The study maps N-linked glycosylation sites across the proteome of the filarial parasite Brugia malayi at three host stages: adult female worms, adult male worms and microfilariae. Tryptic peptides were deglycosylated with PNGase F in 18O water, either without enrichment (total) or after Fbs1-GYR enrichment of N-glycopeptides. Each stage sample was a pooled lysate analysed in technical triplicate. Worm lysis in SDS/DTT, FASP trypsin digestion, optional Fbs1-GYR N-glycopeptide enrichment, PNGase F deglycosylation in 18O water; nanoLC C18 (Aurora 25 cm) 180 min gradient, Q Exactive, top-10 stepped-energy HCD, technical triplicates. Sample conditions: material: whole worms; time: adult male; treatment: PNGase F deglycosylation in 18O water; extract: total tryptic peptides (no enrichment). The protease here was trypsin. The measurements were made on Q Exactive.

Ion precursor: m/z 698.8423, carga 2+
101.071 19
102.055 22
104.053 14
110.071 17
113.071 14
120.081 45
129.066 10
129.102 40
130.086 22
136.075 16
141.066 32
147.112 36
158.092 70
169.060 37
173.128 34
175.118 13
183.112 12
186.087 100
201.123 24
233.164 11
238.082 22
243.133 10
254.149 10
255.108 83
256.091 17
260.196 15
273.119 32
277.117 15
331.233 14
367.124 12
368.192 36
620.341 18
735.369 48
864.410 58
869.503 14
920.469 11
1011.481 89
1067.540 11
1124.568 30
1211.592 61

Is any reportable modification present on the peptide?
Yes; deamidation on N7.

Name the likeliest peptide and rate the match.
NASLFEN(deam)GTMALK
Chance of being right: 0.98
Could also be: -

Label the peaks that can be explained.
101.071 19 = unassigned
102.055 22 = immonium E
104.053 14 = immonium M
110.071 17 = unassigned
113.071 14 = unassigned
120.081 45 = immonium F
129.066 10 = unassigned
129.102 40 = y1-H2O
130.086 22 = y1-NH3
136.075 16 = unassigned
141.066 32 = unassigned
147.112 36 = y1
158.092 70 = a2
169.060 37 = b2-NH3
173.128 34 = int(SL-CO)
175.118 13 = unassigned
183.112 12 = int(SL-H2O)
186.087 100 = b2
201.123 24 = int(SL)
233.164 11 = unassigned
238.082 22 = unassigned
243.133 10 = unassigned
254.149 10 = unassigned
255.108 83 = b3-H2O
256.091 17 = b3-NH3
260.196 15 = y2
273.119 32 = b3
277.117 15 = int(FE)
331.233 14 = y3
367.124 12 = unassigned
368.192 36 = y7^2
620.341 18 = y6
735.369 48 = y7
864.410 58 = y8
869.503 14 = unassigned
920.469 11 = unassigned
1011.481 89 = y9
1067.540 11 = unassigned
1124.568 30 = y10
1211.592 61 = y11

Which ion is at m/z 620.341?
That's y6 at m/z 620.341, in other words the last 6 residues (GTMALK), charge 1+.

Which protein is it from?
Bm8151 (Bm8151, A0A0K0JUX5), residues 83 to 95.

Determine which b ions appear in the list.
b2 and b3.

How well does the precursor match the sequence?
Error in ppm: -0.3 (calculated m/z 698.8425).